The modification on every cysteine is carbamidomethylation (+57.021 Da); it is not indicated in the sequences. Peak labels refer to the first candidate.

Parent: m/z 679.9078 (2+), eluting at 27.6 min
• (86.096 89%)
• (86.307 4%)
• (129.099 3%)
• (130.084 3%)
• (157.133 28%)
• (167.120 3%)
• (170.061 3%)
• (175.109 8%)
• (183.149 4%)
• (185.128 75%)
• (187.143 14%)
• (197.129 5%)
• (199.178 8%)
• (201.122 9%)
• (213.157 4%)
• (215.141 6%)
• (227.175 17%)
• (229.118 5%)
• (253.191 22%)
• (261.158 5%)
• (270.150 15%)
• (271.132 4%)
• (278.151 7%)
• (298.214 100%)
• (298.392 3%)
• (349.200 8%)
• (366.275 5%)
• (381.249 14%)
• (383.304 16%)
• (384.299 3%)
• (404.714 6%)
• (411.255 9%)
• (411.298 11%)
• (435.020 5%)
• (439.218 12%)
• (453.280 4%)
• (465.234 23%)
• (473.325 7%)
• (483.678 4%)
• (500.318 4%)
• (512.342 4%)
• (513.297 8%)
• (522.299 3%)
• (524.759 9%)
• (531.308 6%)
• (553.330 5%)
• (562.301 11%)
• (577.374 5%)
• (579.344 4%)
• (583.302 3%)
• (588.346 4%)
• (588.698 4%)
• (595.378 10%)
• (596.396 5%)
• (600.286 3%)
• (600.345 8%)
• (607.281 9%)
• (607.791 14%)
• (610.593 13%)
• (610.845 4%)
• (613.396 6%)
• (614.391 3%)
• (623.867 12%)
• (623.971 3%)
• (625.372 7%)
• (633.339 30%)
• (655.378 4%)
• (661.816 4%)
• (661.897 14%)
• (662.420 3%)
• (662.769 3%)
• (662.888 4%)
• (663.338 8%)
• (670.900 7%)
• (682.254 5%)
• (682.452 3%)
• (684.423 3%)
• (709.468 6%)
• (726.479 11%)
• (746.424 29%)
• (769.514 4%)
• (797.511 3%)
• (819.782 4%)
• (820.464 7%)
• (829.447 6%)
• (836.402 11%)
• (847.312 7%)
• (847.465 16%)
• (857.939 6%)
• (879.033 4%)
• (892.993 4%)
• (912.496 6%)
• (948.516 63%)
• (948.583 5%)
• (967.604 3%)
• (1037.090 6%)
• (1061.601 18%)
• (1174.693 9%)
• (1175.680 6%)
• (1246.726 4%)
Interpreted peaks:
y2 +MK: 278.15
y5 +NVA: 562.30
y6 +A: 633.34
y7 +I: 746.42
y8 +T: 847.47
y9 +T: 948.52
y10 +I: 1061.60
y10^2: 531.31
y11 +L: 1174.69
b2 +LA: 185.13
b3 +L: 298.21
b4 +I: 411.30
b5 +T: 512.34
b6 +T: 613.40
b7 +I: 726.48
b8 +A: 797.51
y1-NH3: 130.08
y8-H2O: 829.45
y10-H2O^2: 522.30
y11-NH3^2: 579.34
b2-H2O: 167.12
b6-H2O: 595.38
a2: 157.13
a4: 383.30
a8: 769.51
precursor-H2O^2: 670.90
IT-CO internal: 187.14
IT-H2O internal: 197.13
LI-CO internal: 199.18
IT internal: 215.14
LI internal: 227.18
imm(L/I): 86.10
Peptide: LALITTIANVAMK, probability 99%
Mods: none | Calculated mass: 1357.8003 Da | Precursor error: +0.5 ppm | Share of listed intensity explained: 58% | Bond coverage: 8 of 12 | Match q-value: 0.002

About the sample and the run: Protease used: trypsin. Precursor fragmentation: CID.